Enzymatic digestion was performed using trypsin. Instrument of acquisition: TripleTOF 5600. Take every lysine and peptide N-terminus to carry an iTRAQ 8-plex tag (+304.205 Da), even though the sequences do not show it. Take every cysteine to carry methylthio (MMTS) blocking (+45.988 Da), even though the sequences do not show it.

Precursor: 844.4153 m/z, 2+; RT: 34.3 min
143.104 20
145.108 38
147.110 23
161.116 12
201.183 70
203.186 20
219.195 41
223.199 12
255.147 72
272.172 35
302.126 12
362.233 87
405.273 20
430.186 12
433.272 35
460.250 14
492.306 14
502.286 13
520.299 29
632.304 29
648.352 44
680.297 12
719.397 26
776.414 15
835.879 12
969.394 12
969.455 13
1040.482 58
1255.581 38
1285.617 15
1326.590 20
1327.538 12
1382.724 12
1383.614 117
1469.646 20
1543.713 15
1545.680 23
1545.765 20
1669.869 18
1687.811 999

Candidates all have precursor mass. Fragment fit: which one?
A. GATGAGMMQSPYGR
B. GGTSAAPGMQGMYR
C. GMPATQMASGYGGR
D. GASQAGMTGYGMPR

It is D, GASQAGMTGYGMPR. Number of matched b and y ions: 4 for A, 3 for B, 2 for C and 10 for D.

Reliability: confident
Fragment ions: 255.15: y2-17; 272.17: y2; 362.23: b1; 405.27: a2; 433.27: b2; 492.31: a3; 502.29: b3-18; 520.30: b3; 648.35: b4; 719.40: b5; 776.41: b6; 1040.48: y10; 1285.62: b11; 1326.59: y13; 1687.81: precursor